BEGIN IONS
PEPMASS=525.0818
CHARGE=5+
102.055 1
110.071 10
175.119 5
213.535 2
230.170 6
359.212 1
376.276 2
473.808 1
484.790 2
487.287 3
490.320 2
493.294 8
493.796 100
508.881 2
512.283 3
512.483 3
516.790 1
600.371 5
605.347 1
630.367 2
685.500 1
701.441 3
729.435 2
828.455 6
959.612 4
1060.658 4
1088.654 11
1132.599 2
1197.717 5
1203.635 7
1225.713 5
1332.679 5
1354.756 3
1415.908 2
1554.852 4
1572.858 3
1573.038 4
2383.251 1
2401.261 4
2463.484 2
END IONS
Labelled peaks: 175.119 is y1 +R, 959.612 is b4, 1088.654 is b5 +E, 1225.713 is b6 +H, 1354.756 is b7 +E, 1132.599 is y7-CH4SO, 1203.635 is y8-CH4SO, 1332.679 is y9-CH4SO, 1060.658 is a5, 1197.717 is a6, 512.283 is prec-CH4SO^5, 102.055 is Imm-E, 110.071 is Imm-H, 230.170 is tag ion, 512.483 is prec-CH4SO^5 iso1
Top candidate: (+229.16)-LVC(+57.02)K(+229.16)EHEAM(+15.99)K(+229.16)DELC(+57.02)R
Conf.: fairly high, 90%
PTMs: a TMT 6/10/11-plex tag on the N-terminus, carbamidomethylation on C3, a TMT 6/10/11-plex tag on K4, oxidation on M9, a TMT 6/10/11-plex tag on K10 and carbamidomethylation on C14; Theoretical neutral mass: 2620.3744 Da; Precursor mass error: -0.7 ppm; Intensity explained: 31%; Bond coverage: 5 of 14; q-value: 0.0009; Order not fixed by the main ion series: L1-K4, A8-C14

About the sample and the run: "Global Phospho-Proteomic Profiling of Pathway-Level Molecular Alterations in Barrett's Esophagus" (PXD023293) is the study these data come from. Species sampled: Homo sapiens. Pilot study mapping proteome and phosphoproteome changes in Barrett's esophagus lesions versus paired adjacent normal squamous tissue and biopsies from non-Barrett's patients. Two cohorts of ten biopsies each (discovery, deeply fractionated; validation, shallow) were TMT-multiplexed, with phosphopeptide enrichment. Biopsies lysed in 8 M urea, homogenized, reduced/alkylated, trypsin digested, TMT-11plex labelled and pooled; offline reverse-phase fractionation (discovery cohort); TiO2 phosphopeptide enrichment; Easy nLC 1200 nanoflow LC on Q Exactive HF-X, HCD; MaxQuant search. Sample details: material: esophageal biopsy; multiplexed: Barrett's esophagus, paired adjacent normal and non-Barrett's control biopsies. Protease used: trypsin. Mass spectrometer used: Q Exactive HF-X. Fragments with a clear isotope pattern were recalculated as singly charged ions.